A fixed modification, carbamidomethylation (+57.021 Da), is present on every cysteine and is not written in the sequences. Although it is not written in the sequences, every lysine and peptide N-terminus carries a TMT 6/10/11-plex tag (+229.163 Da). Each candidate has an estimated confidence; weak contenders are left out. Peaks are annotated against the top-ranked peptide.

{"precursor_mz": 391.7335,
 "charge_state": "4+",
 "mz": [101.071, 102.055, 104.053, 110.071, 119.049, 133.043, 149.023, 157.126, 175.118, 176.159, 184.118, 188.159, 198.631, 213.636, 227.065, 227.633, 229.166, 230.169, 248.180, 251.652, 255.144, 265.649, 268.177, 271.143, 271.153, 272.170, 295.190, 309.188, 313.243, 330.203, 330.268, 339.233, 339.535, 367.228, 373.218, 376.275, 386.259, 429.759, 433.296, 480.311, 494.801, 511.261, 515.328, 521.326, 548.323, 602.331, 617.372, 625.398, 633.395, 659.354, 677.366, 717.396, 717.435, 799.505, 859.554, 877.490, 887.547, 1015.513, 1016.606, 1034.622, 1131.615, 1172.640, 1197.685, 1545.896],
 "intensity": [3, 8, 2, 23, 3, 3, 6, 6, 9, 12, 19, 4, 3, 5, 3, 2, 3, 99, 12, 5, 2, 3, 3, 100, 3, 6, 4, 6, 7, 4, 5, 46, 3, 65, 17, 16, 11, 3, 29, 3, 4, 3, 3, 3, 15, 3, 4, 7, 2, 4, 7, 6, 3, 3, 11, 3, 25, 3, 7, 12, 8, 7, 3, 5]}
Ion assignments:
| m/z | ion |
|---|---|
| 102.055 | imm. E |
| 110.071 | imm. H |
| 184.118 | b1(2+) |
| 230.169 | tag ion |
| 265.649 | b2(2+) |
| 339.233 | a1 |
| 339.535 | b4(3+) |
| 367.228 | b1 |
| 376.275 | y1 |
| 433.296 | y2 |
| 521.326 | internal YK |
| 548.323 | y3 |
| 602.331 | internal KED |
| 659.354 | y4-H2O |
| 677.366 | y4 |
| 859.554 | a3 |
| 887.547 | b3 |
| 1034.622 | y5 |
| 1131.615 | b5 |
| 1197.685 | y6 |
Shortlist: {"HYKEDGK": "confident"}
Modifications: only the fixed ones
Calculated mass: 1562.9025 Da
Precursor error: +1.5 ppm
Backbone bonds with an ion: 6 of 6
From protein: Uncharacterized protein (NEMVEDRAFT_v1g107738, A7S7H4)
Taxon: Nematostella vectensis
Measured neutral mass: 1562.905 Da
Order not fixed by the main ion series: none

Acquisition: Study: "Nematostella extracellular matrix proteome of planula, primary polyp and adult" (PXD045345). The sample was taken from Nematostella vectensis. Mesoglea decellularized with N-lauryl-sarcosinate and water washes; proteins solubilized in 1 M DTT at 90 °C, TCA precipitated, SP3 trypsin digestion, TMT10plex labelling pooled as TMT9plex, offline high pH RP fractionation, LC-MS/MS on Q Exactive. Experimental condition: material: decellularized mesoglea (extracellular matrix). The peptides come from proteins digested with trypsin. Recorded on Q Exactive.